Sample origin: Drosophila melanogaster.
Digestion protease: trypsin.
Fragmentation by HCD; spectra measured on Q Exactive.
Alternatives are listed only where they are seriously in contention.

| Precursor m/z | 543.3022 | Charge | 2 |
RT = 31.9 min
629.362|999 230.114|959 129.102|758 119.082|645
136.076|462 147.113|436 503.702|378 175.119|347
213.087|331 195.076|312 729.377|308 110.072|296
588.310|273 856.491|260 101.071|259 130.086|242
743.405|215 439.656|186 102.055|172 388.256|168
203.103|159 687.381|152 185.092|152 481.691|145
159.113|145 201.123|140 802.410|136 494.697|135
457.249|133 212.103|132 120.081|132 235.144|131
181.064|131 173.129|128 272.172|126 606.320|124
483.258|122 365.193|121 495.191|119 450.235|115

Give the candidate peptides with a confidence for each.
TQLNPGSLQK
ID confidence: 0.99

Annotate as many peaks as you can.
imm. Q 101.071, y1-H2O 129.102, y1-NH3 130.086, y1 147.113, b2-H2O 212.103, b2-NH3 213.087, b2 230.114, y3 388.256, internal PGSLQ 483.258, y6 629.362, y7 743.405, y8 856.491

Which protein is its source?
MAP/microtubule affinity-regulating kinase 3 (par-1, A1ZBL9), residues 287 to 296.

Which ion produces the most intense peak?
You are looking at y6 at m/z 629.362, which corresponds to the last 6 residues (PGSLQK), charge 1+.

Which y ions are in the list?
y1, y3, y6, y7 and y8.